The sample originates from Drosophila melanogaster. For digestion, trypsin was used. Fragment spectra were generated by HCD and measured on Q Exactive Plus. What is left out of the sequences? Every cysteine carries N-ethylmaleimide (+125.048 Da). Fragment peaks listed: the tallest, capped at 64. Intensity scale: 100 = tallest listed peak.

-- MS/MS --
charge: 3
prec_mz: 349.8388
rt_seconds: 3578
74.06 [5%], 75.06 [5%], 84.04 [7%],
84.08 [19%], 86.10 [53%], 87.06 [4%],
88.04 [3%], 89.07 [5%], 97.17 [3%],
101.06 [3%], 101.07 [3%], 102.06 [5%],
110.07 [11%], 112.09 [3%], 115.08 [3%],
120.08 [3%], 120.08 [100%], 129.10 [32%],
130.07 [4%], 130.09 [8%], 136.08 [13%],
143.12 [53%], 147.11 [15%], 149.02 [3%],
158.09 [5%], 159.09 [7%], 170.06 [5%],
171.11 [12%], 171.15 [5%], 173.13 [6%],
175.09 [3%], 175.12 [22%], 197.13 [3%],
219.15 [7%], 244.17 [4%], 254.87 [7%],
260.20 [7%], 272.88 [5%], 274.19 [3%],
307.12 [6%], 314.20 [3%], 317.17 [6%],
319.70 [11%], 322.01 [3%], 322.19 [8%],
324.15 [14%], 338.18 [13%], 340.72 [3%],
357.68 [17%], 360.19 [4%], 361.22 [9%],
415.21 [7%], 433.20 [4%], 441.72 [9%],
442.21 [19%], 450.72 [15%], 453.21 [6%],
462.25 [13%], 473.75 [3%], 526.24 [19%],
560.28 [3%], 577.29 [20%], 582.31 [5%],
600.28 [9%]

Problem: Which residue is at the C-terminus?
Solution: It is arginine (R).

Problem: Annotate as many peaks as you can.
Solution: imm(E-H2O) 84.04, imm(E) 102.06, imm(H) 110.07, imm(R-NH3) 112.09, imm(F) 120.08, y1-NH3 158.09, imm(W) 159.09, y1 175.12, y2 274.19, y6(2+) 357.68, y3 361.22, y7-H2O(2+) 441.72, y7-NH3(2+) 442.21, y7(2+) 450.72, y5 577.29

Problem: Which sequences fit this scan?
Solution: FWHSESVR, probability 0.99

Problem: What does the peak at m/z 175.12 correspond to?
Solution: The ion at m/z 175.12 is y1, corresponding to the last residue (R), charge 1+.

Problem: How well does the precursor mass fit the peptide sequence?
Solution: The calculated value is m/z 349.8384, and the resulting error is +1.1 ppm.